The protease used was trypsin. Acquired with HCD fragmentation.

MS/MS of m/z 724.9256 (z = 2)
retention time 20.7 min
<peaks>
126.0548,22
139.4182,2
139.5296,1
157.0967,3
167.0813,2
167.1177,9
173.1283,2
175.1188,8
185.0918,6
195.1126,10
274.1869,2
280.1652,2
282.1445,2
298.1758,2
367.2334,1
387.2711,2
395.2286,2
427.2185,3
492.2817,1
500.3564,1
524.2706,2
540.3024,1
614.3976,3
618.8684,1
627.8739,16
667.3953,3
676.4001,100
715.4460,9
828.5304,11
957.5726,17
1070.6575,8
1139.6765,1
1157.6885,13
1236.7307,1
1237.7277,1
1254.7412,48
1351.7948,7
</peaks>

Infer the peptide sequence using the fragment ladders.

Neutral precursor mass: 1447.837 Da, from m/z 724.9256 at charge 2+.

y ions read from the C-terminal end; the starting point is water plus a proton (19.018):
y1 175.1188: +156.1010 = R
y2 274.1869: +99.0681 = V
y3 387.2711: +113.0842 = L/I
y4 500.3564: +113.0853 = L/I
y5 614.3976: +114.0412 = N
y6 715.4460: +101.0484 = T
y7 828.5304: +113.0844 = L/I
y8 957.5726: +129.0422 = E
y9 1070.6575: +113.0849 = L/I
y10 1157.6885: +87.0310 = S
y11 1254.7412: +97.0527 = P
y12 1351.7948: +97.0536 = P
Taking the last y ion from MH+ leaves 97.05 = P

b series, reading in from the N-terminus, initial value a proton (1.007):
b2 195.1126: +194.1053 = a gap consistent with P + P
b ion 492.2817: +297.1691 = a gap (residues unknown)

Matched peptide: PPPSIELTNLLVR. Calculated mass: 1447.840 Da. Telling L from I takes more than these masses.

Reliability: 99%
Peak assignments: 157.0967 is PS-CO internal | 167.0813 is PS-H2O internal | 167.1177 is a2 | 175.1188 is y1 | 185.0918 is PS internal | 195.1126 is b2 | 274.1869 is y2 | 280.1652 is PSI-H2O internal | 282.1445 is PPS internal | 298.1758 is PSI internal | 387.2711 is y3 | 395.2286 is PPSI internal | 427.2185 is PSIE internal | 492.2817 is b5 | 500.3564 is y4 | 524.2706 is PPSIE internal | 540.3024 is PSIEL internal | 614.3976 is y5 | 618.8684 is y11-H2O^2 | 627.8739 is y11^2 | 667.3953 is y12-H2O^2 | 676.4001 is y12^2 | 715.4460 is y6 | 828.5304 is y7 | 957.5726 is y8 | 1070.6575 is y9 | 1139.6765 is y10-H2O | 1157.6885 is y10 | 1236.7307 is y11-H2O | 1237.7277 is y11-H2O+i | 1254.7412 is y11 | 1351.7948 is y12